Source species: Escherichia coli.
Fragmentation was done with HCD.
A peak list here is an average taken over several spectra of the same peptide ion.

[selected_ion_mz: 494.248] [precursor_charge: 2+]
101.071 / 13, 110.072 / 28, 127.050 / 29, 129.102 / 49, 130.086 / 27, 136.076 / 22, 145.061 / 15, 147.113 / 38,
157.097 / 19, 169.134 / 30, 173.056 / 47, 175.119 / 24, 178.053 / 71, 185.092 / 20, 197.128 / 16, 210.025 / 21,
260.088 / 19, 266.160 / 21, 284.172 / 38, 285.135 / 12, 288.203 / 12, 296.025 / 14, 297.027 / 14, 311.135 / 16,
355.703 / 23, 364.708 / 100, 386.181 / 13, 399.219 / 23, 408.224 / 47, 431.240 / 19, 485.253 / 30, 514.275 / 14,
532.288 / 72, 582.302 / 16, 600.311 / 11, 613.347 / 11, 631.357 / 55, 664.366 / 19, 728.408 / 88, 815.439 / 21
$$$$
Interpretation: GDSPVTFHK
Match confidence: very strong, 99%
Modifications: none
Chemical formula: C44H66N12O14
Theoretical neutral mass: 986.4821 Da
Explained intensity: 77%
Backbone bonds with an ion: 7 of 8
Order not shown by the fragments: G1-D2
Peak identities:
147.113: y1
284.172: y2
431.240: y3
532.288: y4
631.357: y5
728.408: y6
364.708: y6++
815.439: y7
408.224: y7++
173.056: b2
260.088: b3
129.102: y1-H2O
130.086: y1-NH3
266.160: y2-H2O
514.275: y4-H2O
613.347: y5-H2O
355.703: y6-H2O++
399.219: y7-H2O++
145.061: a2
157.097: int. SP-CO
169.134: int. PV-CO
185.092: int. SP
197.128: int. PV
285.135: int. FH
386.181: int. TFH
485.253: int. VTFH
582.302: int. PVTFH
110.072: H immonium